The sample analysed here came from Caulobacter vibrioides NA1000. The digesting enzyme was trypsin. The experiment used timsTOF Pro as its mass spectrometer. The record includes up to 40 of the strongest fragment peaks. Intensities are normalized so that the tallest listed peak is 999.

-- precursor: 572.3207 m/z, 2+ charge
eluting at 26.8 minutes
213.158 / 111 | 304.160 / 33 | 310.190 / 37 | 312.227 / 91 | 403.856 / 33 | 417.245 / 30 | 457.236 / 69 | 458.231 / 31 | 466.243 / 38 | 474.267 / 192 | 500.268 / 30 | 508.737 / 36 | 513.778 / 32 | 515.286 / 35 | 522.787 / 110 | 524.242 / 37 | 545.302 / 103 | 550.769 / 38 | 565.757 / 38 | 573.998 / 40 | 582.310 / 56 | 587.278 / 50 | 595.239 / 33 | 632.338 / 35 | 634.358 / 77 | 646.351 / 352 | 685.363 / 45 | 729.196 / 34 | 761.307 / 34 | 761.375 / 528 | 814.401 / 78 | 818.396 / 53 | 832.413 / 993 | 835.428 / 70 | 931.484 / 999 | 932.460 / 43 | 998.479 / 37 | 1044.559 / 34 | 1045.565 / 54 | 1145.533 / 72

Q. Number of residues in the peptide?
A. 11 amino acid residues.

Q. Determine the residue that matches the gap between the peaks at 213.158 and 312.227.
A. gap=99.069; residue=valine (V); residue mass=99.068

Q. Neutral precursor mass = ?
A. The calculation (m/z − 1.00728) × 2 returns 1142.627 Da.

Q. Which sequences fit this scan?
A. VLVADTAGIRE
How sure: confident, 99%

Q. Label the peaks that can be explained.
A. b2 at 213.16, y2 at 304.16, b3 at 312.23, y3 at 417.25, y4-NH3 at 457.24, y9^2 at 466.24, y4 at 474.27, y10-H2O^2 at 513.78, y10^2 at 522.79, y5 at 545.30, y6 at 646.35, y7 at 761.38, y8-H2O at 814.40, y8 at 832.41, y9 at 931.48, y10 at 1044.56

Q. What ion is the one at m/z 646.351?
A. mz=646.351; ion=y6; description=the last 6 residues (TAGIRE), charge 1+